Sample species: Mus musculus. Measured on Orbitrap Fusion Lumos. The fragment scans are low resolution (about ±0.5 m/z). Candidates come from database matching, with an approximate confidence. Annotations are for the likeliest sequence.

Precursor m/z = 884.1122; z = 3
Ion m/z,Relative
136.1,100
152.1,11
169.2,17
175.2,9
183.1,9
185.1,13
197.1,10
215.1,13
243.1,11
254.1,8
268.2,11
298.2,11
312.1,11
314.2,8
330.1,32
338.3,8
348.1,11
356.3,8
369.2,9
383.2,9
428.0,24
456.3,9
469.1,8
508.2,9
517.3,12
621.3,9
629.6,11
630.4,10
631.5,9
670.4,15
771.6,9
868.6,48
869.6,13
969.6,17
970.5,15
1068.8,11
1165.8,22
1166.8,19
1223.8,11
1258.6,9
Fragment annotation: none
Best hit: not identified
Measured neutral mass: 2649.315 Da